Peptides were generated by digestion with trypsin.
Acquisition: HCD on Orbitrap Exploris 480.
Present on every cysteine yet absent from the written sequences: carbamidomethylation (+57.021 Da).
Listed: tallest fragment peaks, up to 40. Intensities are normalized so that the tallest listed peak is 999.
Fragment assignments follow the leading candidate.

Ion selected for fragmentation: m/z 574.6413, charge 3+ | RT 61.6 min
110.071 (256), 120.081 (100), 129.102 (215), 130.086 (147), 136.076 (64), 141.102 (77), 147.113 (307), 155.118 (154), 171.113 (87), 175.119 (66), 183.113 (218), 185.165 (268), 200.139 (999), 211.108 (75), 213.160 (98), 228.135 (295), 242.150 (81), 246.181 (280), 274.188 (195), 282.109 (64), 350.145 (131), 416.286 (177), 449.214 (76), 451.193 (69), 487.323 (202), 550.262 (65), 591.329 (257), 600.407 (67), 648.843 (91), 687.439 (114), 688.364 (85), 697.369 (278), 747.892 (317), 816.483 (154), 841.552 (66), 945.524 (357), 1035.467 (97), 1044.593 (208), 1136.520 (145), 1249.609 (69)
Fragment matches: y1 +K = 147.113, y2 +V = 246.181, y4 +GI = 416.286, y5 +A = 487.323, y6 +I = 600.407, y7 +S = 687.439, y8 +E = 816.483, y9 +E = 945.524, y10 +V = 1044.593, y11(2+) +H = 591.329, y12(2+) +D = 648.843, y13(2+) +P = 697.369, y14(2+) +T = 747.892, b2 +NL = 228.135, b9 = 1035.467, y1-18 = 129.102, y1-17 = 130.086, y13-18(2+) = 688.364, b2-17 = 211.108, a2 = 200.139, GI internal = 171.113, IV-28 internal = 185.165, IV internal = 213.160, IAG internal = 242.150, PDH internal = 350.145, PDHV internal = 449.214, TPDH internal = 451.193, immonium H = 110.071
Hits: {"NLTPDHVEESIAGIVK": 0.99}
Theoretical neutral mass: 1720.8996 Da
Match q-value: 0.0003
Precursor neutral mass: 1720.902 Da
Order taken from the database: N1-L2, G13-I14